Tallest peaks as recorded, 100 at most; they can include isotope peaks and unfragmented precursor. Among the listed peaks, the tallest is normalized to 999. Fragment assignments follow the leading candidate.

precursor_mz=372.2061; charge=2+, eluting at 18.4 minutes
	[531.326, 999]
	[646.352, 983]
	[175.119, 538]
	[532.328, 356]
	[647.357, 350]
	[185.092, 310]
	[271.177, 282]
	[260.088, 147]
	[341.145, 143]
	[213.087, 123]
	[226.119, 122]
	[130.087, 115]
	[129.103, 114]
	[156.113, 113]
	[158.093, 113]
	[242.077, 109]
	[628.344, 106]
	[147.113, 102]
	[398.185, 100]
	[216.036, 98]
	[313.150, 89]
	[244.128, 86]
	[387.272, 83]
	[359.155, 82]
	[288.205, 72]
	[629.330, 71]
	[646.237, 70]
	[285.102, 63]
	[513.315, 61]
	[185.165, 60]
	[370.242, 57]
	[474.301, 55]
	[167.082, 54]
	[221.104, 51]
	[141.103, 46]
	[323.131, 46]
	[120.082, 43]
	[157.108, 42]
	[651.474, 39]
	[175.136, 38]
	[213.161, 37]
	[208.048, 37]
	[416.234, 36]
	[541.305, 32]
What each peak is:
- y5, 531.326
- y6, 646.352
- y1, 175.119
- y5 M+1, 532.328
- y6 M+1, 647.357
- a2, 185.092
- y2-17, 271.177
- internal DGS, 260.088
- b2, 213.087
- internal GSV-18, 226.119
- y1-17, 158.093
- internal DGS-18, 242.077
- y6-18, 628.344
- internal GSV, 244.128
- y3, 387.272
- internal DGSV, 359.155
- y2, 288.205
- y6-17, 629.330
- y5-18, 513.315
- internal VI-28, 185.165
- y3-17, 370.242
- y4, 474.301
- y1-18, 157.108
- internal VI, 213.161
Top hit: PDGSVIR
P(correct): 0.99
Lower-ranked matches: n/a
Elemental formula: C31H54N10O11; Backbone bonds with an ion: 6 of 6; Species: Proteus mirabilis; Order taken from the database: none

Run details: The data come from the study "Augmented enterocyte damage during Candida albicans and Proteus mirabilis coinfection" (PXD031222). The study's record names Candida albicans and Proteus mirabilis HI4320. Sample details: strain: HI4320; medium: KBM cell culture medium; treatment: none (unconditioned medium); time: 5 h. Digestion protease: trypsin. Mass spectrometer: Q Exactive HF.